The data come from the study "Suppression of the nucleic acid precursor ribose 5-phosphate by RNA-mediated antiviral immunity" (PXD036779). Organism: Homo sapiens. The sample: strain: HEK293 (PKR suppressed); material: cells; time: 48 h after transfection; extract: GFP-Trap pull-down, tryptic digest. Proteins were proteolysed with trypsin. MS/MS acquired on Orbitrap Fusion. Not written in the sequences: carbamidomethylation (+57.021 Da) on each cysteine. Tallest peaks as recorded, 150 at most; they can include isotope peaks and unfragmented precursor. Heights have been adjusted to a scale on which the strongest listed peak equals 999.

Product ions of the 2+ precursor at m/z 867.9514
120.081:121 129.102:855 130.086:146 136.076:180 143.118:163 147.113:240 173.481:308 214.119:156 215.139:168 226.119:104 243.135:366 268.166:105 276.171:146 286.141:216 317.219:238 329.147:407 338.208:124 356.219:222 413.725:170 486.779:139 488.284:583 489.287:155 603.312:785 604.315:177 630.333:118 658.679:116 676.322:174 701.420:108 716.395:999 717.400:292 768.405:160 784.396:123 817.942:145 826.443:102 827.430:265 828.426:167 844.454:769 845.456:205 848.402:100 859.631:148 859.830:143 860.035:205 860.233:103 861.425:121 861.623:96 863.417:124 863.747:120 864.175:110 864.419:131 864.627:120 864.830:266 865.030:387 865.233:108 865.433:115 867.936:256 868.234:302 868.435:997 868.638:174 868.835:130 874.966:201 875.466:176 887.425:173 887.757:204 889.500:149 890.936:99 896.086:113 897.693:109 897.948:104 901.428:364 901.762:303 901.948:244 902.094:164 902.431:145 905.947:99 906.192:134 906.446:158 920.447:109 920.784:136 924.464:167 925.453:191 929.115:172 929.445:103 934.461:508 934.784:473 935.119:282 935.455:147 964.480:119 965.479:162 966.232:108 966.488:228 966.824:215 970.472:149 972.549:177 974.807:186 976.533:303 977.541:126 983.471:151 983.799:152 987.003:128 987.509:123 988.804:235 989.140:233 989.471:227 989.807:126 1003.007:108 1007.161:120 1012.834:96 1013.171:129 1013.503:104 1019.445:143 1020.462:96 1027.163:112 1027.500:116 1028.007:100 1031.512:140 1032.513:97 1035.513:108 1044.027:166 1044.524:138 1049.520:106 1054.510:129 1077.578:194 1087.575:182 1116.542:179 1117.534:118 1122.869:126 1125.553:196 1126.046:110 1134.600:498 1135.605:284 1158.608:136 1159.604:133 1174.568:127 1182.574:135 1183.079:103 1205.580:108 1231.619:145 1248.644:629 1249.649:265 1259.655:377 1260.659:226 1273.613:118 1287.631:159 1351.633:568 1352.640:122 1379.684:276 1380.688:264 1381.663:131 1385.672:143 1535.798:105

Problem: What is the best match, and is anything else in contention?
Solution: ELLMNGTSSTAEAIGLK
Confidence in the match: 99%
Runners-up: none in contention

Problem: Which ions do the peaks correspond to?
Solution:
y1-H2O: 129.10
y13: 1248.64
y12: 1134.60
b2: 243.14
y10: 976.53
y12 isotope: 1135.61
y14: 1379.68
y13 isotope: 1249.65
y14 isotope: 1380.69
y1: 147.11
y3: 317.22
b3: 356.22
y11: 1077.58
a2: 215.14
y9: 889.50
y1-NH3: 130.09
y13-NH3: 1231.62
y10 isotope: 977.54
b3-H2O: 338.21
y7: 701.42

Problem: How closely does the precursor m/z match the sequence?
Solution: Error +0.7 ppm vs. calculated m/z 867.9508.

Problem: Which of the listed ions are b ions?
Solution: b2 and b3.

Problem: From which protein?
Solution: Double-stranded RNA-binding protein Staufen homolog 2 (STAU2, Q9NUL3), residues 467 to 483.